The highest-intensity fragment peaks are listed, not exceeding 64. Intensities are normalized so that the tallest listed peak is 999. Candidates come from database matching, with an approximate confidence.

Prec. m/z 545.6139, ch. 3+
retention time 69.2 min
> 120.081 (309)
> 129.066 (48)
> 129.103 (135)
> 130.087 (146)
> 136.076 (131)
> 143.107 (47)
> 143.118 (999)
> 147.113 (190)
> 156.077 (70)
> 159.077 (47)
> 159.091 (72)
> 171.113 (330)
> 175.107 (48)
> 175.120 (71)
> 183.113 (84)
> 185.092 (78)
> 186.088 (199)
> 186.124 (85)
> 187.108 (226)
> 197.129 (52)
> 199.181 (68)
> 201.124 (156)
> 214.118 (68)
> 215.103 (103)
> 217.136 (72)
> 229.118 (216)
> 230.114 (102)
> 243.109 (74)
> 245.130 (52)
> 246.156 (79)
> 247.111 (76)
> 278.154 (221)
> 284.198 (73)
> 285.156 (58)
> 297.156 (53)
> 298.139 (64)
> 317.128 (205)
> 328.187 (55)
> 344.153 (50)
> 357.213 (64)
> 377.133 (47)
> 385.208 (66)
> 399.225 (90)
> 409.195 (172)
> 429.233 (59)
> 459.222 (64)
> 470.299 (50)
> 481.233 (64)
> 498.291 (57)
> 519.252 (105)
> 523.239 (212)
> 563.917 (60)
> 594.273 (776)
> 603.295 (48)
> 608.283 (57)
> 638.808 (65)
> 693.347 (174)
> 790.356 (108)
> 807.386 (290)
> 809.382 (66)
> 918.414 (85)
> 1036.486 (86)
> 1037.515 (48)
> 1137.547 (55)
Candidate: GLLDVTTQNVANMMK (prob. 99%)
PTMs: none
Intensity explained: 73%
Bonds covered: 12 of 14
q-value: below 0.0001
Order not fixed by the main ion series: G1-L2, T7-Q8
Assigned peaks:
m/z 147.113: y1
m/z 278.154: y2
m/z 409.195: y3
m/z 523.239: y4
m/z 594.273: y5
m/z 693.347: y6
m/z 807.386: y7
m/z 1036.486: y9
m/z 1137.547: y10
m/z 171.113: b2
m/z 284.198: b3
m/z 399.225: b4
m/z 498.291: b5
m/z 129.103: y1-H2O
m/z 130.087: y1-NH3
m/z 790.356: y7-NH3
m/z 918.414: y8-NH3
m/z 143.118: a2
m/z 470.299: a5
m/z 183.113: int. VT-H2O
m/z 186.088: int. AN
m/z 186.124: int. NV-CO
m/z 187.108: int. DV-CO
m/z 201.124: int. VT
m/z 214.118: int. NV
m/z 215.103: int. DV
m/z 229.118: int. LD
m/z 230.114: int. TQ
m/z 243.109: int. QN
m/z 285.156: int. NVA
m/z 317.128: int. ANM
m/z 328.187: int. LDV
m/z 377.133: int. NMM
m/z 429.233: int. LDVT

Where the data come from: enzyme=trypsin. Ion dissociation was performed by HCD.